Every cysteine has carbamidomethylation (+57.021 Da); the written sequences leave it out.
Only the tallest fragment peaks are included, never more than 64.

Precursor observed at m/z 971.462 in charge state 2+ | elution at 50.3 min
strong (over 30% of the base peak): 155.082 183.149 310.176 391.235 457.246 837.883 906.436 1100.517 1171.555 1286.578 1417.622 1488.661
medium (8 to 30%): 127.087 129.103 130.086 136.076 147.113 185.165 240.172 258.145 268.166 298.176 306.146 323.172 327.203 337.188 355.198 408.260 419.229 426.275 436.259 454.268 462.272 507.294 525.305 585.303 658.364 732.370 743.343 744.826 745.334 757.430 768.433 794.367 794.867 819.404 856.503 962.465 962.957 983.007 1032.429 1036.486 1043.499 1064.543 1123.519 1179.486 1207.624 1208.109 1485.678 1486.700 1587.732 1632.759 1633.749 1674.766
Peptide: GPISVAMDAGHSSFQFYK
Estimated probability: 99%
Calculated monoisotopic mass: 1940.9091 Da | Intensity explained: 76% | Bonds covered: 16 of 17 | Order not fixed by the main ion series: G1-P2
Fragment annotation:
147.113: y1
310.176: y2
457.246: y3
585.303: y4
732.370: y5
819.404: y6
906.436: y7
1043.499: y8
1100.517: y9
1171.555: y10
1286.578: y11
1417.622: y12
1488.661: y13
744.826: y13²⁺
1587.732: y14
794.367: y14²⁺
1674.766: y15
837.883: y15²⁺
155.082: b2
268.166: b3
355.198: b4
454.268: b5
525.305: b6
1036.486: b11
1123.519: b12
1485.678: b15
743.343: b15²⁺
1632.759: b16
129.103: y1-H2O
130.086: y1-NH3
337.188: b4-H2O
436.259: b5-H2O
507.294: b6-H2O
127.087: a2
240.172: a3
327.203: a4
962.465: precursor-H2O²⁺
962.957: precursor-NH3²⁺
258.145: int(SVA)
298.176: int(PIS)
136.076: immonium Y
745.334: y13²⁺ isotope
794.867: y14²⁺ isotope
1633.749: b16 isotope

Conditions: Organism of origin: Homo sapiens. Fragmentation technique: HCD.